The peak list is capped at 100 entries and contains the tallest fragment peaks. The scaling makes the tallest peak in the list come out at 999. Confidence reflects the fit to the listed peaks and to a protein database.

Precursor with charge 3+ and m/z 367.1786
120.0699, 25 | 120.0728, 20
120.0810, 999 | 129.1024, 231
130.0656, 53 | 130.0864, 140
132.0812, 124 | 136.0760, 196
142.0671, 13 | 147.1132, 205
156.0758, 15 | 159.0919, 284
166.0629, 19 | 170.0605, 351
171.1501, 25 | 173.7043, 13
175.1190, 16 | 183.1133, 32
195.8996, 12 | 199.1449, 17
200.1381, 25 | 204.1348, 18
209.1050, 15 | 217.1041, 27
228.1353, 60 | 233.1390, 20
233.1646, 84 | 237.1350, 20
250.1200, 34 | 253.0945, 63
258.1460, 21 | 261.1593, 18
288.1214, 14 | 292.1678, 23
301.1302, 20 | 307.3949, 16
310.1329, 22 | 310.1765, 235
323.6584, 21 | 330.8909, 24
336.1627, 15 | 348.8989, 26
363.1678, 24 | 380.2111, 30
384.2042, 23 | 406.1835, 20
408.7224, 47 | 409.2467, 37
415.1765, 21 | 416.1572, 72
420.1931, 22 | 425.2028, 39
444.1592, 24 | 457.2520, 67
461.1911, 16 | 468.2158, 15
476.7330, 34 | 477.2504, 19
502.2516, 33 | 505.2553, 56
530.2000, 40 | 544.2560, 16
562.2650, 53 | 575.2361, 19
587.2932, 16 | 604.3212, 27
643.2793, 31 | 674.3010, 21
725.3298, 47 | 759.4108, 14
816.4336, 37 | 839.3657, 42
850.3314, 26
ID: FLNYHDYK (99%)
Modifications: none | Formula: C53H70N12O14 | Calculated monoisotopic mass: 1098.5134 Da | Error: +0.5 ppm | Share of listed intensity explained: 59% | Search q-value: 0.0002
Explained peaks: 120.0810 is immonium F, 129.1024 is y1-H2O+, 130.0864 is y1-NH3+, 136.0760 is immonium Y, 147.1132 is y1+, 200.1381 is int. LN-CO, 228.1353 is int. LN, 233.1646 is a2+, 253.0945 is int. HD, 261.1593 is b2+, 292.1678 is y2-H2O+, 301.1302 is int. YH, 310.1765 is y2+, 363.1678 is y5++, 415.1765 is int. NYH, 416.1572 is int. YHD, 420.1931 is y6++, 425.2028 is y3+, 468.2158 is y7-NH3++, 476.7330 is y7++, 530.2000 is int. NYHD, 544.2560 is y4-H2O+, 562.2650 is y4+, 725.3298 is y5+, 839.3657 is y6+

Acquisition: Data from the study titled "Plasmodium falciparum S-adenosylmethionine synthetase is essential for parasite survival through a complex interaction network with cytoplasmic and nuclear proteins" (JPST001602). Conditions of this sample: organism: Plasmodium falciparum; strain: NF54; extract: streptavidin pull-down of biotinylated proteins; method: nanoLC-MS/MS Orbitrap Exploris 480 DDA positive mode. Digested with trypsin. Fragmentation was carried out by HCD.